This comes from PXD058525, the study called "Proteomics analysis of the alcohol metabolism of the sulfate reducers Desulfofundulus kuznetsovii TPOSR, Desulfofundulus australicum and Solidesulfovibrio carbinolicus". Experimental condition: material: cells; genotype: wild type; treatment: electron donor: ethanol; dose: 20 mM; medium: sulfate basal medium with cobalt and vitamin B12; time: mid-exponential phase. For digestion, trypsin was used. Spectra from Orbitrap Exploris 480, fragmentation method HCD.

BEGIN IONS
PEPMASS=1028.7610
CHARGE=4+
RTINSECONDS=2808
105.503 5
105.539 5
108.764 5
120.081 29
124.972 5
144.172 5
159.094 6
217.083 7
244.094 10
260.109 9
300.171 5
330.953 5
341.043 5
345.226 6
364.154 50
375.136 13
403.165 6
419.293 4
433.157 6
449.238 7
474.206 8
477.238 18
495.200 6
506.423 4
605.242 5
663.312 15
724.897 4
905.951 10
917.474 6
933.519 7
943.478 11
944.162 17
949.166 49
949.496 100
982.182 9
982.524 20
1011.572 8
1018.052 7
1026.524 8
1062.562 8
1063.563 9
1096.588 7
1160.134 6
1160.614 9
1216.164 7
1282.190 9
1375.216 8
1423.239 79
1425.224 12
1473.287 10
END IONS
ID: TDFIWMDGAMVPWDQANVHVLTHTLHYGVGVFEGIR, 90%
Modified residues: none | Formula: C189H275N49O51S2 | Matched intensity: 68% | Backbone bonds with an ion: 11 of 35 | Protein: Branched-chain-amino-acid aminotransferase (ilvE, A0A4P6HRL7) | Order not fixed by the main ion series: T1-D2, M6-M10, P12-Q15, A16-V18, H19-H26, G28-E33, G34-R36
Explained peaks:
120.081 → Imm-F
159.094 → Imm-W
217.083 → b2
244.094 → int DQ
260.109 → int GAM
300.171 → int IW
345.226 → y3
364.154 → b3
375.136 → int MDGA
433.157 → int WMD
477.238 → b4
663.312 → b5
933.519 → y9
949.166 → y25 3+
949.496 → y25 3+ 13C
982.182 → y26 3+
982.524 → y26 3+ 13C
1018.052 → y18 2+
1096.588 → y10
1160.134 → y21 2+
1423.239 → y25 2+